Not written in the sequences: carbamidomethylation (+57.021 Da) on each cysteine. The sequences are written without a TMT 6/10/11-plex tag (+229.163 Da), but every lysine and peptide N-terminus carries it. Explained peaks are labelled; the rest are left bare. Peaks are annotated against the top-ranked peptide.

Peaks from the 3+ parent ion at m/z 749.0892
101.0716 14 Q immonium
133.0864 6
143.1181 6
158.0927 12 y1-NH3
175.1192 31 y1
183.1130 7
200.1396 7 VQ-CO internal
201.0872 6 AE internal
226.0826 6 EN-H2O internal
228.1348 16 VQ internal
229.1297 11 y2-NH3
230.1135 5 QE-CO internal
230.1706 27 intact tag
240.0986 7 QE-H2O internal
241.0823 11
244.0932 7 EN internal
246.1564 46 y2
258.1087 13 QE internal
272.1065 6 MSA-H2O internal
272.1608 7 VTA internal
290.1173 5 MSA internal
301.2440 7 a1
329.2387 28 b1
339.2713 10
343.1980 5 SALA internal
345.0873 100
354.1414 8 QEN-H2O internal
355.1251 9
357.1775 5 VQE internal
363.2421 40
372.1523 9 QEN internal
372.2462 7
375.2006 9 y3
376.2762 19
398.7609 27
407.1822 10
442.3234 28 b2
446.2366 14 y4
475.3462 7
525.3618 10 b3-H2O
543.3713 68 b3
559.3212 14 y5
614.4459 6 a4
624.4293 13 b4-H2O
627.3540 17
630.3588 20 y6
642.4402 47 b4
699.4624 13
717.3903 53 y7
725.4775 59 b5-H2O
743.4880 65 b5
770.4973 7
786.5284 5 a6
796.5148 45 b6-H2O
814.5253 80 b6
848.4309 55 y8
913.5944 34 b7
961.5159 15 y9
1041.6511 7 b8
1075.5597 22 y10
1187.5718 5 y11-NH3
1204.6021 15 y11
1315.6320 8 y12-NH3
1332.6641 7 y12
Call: VLTVTAVQENLMSALAEAR
Assignment confidence: very strong, 99%
Chemical formula: C94[13C]4H170N25[15N]O31S
Calculated monoisotopic mass: 2244.2351 Da
Precursor mass error: +4.8 ppm
Source protein: Trifunctional purine biosynthetic protein adenosine-3 (Gart, Q64737)
Residues: 386-404
Species: Mus musculus
Precursor neutral mass: 2244.246 Da

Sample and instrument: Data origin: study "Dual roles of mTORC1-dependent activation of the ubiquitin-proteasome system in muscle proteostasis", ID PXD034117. The sample under study is from Mus musculus. Conditions of this sample: material: skeletal muscle. enzyme=trypsin. The instrument was Q Exactive HF.